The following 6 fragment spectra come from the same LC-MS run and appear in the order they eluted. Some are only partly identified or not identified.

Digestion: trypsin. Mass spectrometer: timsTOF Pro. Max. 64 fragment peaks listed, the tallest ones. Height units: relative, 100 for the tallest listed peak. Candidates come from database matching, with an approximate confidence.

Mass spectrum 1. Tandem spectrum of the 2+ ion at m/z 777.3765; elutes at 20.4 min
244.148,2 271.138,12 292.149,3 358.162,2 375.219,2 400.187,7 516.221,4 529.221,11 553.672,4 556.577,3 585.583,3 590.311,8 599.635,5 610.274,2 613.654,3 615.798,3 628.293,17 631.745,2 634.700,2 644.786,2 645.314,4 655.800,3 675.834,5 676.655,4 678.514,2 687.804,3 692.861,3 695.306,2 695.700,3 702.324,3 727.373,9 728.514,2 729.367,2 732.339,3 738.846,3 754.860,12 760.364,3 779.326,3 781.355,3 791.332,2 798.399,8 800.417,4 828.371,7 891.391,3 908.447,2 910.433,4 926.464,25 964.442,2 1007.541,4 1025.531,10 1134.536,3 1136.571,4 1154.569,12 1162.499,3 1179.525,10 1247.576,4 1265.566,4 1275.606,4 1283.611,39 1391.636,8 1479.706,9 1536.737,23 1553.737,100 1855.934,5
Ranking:
* [Carbamidomethyl]-NVEEVQAHNTIDK, probability 70%
* another sequence or form, probability 30%
Peak labels: y3 = 375.219, y5 = 590.311, y6 = 727.373, y7 = 798.399, y8 = 926.464, y9 = 1025.531, y10 = 1154.569, y11 = 1283.611, b2 = 271.138, b4 = 529.221, b5 = 628.293, b8 = 964.442, b10 = 1179.525, y8-H2O = 908.447, y10-H2O = 1136.571, b5-H2O = 610.274, b10-NH3 = 1162.499, b11-NH3 = 1275.606, precursor = 1553.737

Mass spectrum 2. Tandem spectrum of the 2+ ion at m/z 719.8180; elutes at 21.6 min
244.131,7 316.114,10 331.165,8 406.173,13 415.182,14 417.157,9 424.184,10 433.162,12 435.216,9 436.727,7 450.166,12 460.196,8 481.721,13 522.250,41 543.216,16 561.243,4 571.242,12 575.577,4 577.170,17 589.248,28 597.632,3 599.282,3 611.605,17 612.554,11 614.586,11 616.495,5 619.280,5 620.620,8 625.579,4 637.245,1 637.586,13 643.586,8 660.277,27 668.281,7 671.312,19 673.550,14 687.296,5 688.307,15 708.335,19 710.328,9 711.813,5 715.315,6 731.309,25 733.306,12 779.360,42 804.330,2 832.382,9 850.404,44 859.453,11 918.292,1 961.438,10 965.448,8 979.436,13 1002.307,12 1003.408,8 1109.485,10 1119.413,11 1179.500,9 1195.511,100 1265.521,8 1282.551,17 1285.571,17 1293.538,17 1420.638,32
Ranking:
* [Carbamidomethyl]-VSSEEAAWSSNSK, probability 90%
PTMs: carbamidomethylation on the N-terminus
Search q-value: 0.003
Peak labels: y4 = 435.216, y5 = 522.250, y6 = 708.335, y7 = 779.360, y8 = 850.404, y9 = 979.436, y11 = 1195.511, y12 = 1282.551, b2 = 244.131, b3 = 331.165, b4 = 460.196, b5 = 589.248, b6 = 660.277, b7 = 731.309, y8-H2O = 832.382, y9-H2O = 961.438, y9-NH3(2+) = 481.721, y12-NH3 = 1265.521, b5-H2O = 571.242, int. SEEA = 417.157

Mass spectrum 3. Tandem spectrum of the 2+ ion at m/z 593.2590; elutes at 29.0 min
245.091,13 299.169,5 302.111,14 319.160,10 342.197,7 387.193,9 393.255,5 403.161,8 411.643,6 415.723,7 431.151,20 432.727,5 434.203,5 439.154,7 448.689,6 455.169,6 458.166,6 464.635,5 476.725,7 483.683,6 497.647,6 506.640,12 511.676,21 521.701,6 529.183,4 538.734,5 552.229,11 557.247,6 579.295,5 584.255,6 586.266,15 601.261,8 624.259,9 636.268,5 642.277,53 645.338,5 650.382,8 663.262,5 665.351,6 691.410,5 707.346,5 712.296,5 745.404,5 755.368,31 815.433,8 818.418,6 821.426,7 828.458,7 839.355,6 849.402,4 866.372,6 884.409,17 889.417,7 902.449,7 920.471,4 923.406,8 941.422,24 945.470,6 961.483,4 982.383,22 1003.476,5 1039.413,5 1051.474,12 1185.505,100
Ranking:
* FN[Ammonia-loss]GELGEHDGK, probability 75%
* another sequence or form, probability 25%
Peak labels: y3 = 319.160, y6 = 642.277, y7 = 755.368, y8 = 884.409, y9 = 941.422, b2 = 245.091, b3 = 302.111, b4 = 431.151, b6 = 601.261, b9 = 982.383, b10 = 1039.413, y8-NH3(2+) = 434.203, y9-H2O = 923.406, b7-H2O = 712.296, a4 = 403.161, precursor-H2O(2+) = 584.255, precursor = 1185.505, int. GEHD = 439.154

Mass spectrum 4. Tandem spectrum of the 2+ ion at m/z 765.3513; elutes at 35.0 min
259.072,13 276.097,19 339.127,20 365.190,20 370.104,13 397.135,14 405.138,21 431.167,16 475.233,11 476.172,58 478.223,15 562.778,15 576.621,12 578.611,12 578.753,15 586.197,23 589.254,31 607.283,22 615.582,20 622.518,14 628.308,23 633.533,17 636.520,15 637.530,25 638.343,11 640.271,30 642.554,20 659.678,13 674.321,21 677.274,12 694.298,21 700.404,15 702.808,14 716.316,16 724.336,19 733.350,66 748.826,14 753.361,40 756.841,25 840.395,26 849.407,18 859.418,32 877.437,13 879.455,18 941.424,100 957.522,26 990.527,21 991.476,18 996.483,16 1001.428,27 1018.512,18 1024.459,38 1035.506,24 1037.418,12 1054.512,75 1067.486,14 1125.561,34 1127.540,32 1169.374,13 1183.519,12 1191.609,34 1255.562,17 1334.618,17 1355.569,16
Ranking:
* M[Oxidation]QEALTSLMQM[Dioxidation]AK, probability 50%
* M[Oxidation]QEALTSLM[Dioxidation]QMAK, probability 40%
Too few site-determining ions to place the modification firmly.
Peak labels for the leading candidate: y5 = 640.271, y6 = 753.361, y7 = 840.395, y8 = 941.424, y9 = 1054.512, y10 = 1125.561, b2 = 276.097, b3 = 405.138, b4 = 476.172, b5 = 589.254, b2-NH3 = 259.072, precursor-NH3(2+) = 756.841

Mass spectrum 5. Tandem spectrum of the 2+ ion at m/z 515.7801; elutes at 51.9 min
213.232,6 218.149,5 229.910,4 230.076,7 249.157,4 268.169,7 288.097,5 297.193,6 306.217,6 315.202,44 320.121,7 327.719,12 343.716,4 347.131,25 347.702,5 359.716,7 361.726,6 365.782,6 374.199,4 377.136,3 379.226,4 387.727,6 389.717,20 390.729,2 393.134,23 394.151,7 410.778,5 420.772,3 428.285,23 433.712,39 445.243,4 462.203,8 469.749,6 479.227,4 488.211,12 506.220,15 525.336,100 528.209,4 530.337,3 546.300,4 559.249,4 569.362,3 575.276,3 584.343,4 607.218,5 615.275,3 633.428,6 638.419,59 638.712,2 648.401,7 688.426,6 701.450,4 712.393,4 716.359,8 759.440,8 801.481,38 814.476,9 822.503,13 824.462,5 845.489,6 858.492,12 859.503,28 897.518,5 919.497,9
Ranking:
* [Carbamidomethyl]-DGYIPLPAK, probability 80%
* D[Carbamidomethyl]GYIPLPAK, probability 5%
Too few site-determining ions to place the modification firmly.
Peak labels for the leading candidate: y2 = 218.149, y3 = 315.202, y4 = 428.285, y5 = 525.336, y6 = 638.419, y7 = 801.481, y8 = 858.492, b2 = 230.076, b3 = 393.134, b4 = 506.220, b6 = 716.359, b4-H2O = 488.211

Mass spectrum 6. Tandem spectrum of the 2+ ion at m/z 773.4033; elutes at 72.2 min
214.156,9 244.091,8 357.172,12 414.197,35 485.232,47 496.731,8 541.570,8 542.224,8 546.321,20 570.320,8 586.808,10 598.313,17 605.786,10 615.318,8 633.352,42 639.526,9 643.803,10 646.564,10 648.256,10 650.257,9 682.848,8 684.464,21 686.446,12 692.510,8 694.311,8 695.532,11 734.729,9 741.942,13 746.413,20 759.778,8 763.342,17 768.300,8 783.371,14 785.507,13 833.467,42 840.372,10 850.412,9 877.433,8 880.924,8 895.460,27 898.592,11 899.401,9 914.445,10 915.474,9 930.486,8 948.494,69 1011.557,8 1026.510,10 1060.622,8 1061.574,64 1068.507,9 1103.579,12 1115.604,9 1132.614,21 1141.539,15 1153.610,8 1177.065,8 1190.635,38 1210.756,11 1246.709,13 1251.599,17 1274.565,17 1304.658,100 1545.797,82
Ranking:
* [Carbamidomethyl]-ALDGALDSISSALQK, probability 75%
* another sequence or form, probability 25%
Peak labels: y5 = 546.321, y6 = 633.352, y8 = 833.467, y9 = 948.494, y10 = 1061.574, y11 = 1132.614, y13 = 1304.658, b3 = 357.172, b4 = 414.197, b5 = 485.232, b6 = 598.313, y9-H2O = 930.486, y12-NH3(2+) = 586.808, a2 = 214.156, a6 = 570.320, precursor = 1545.797, int. DGA = 244.091